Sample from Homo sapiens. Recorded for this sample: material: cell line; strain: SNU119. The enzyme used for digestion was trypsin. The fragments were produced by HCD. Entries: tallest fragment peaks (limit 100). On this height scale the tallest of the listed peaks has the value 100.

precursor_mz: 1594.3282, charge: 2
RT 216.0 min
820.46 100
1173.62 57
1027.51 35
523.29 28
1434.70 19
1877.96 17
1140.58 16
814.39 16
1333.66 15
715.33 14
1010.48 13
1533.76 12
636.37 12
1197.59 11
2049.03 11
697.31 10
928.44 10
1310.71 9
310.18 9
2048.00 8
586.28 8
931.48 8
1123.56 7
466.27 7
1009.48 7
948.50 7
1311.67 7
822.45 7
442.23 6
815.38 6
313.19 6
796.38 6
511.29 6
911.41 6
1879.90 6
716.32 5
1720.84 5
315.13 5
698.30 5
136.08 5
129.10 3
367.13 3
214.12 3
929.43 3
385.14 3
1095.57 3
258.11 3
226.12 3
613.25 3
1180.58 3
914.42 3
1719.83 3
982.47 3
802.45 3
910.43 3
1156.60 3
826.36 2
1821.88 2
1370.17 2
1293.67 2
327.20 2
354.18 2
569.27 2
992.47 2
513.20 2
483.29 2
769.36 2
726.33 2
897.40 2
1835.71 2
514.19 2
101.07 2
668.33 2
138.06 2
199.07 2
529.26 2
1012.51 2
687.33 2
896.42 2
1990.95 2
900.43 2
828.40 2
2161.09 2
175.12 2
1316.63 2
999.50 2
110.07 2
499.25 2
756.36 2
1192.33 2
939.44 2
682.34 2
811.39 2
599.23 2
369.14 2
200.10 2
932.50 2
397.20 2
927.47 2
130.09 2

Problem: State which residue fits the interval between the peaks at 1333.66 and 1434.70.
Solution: The step is 101.04; threonine (T) has residue mass 101.05 and matches it.

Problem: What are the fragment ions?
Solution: [(310.18, "y2"), (466.27, "y4"), (523.29, "y5"), (636.37, "y6"), (820.46, "y8"), (1173.62, "y11"), (1333.66, "y12"), (1434.70, "y13"), (1533.76, "y14"), (313.19, "b3"), (442.23, "b4"), (499.25, "b5"), (586.28, "b6"), (715.33, "b7"), (814.39, "b8"), (928.44, "b9"), (1027.51, "b10"), (1140.58, "b11"), (129.10, "y1-H2O"), (130.09, "y1-NH3"), (802.45, "y8-H2O"), (931.48, "y9-NH3"), (1156.60, "y11-NH3"), (1316.63, "y12-NH3"), (697.31, "b7-H2O"), (698.30, "b7-NH3"), (796.38, "b8-H2O"), (910.43, "b9-H2O"), (911.41, "b9-NH3"), (1010.48, "b10-NH3"), (1123.56, "b11-NH3"), (1180.58, "b12-NH3"), (1293.67, "b13-NH3"), (687.33, "a7"), (999.50, "a10"), (200.10, "int(AQ)"), (214.12, "int(VN)"), (226.12, "int(PQ)"), (258.11, "int(QE)"), (315.13, "int(QEG)"), (327.20, "int(NVI)"), (354.18, "int(PQQ)"), (511.29, "int(PSLGGV)"), (101.07, "Q immonium"), (136.08, "Y immonium")]

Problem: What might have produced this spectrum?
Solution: LAQEGSEVNVIGIGTSVVTC[Carbamidomethyl]PQQPSLGGVYK [near certain, 99%]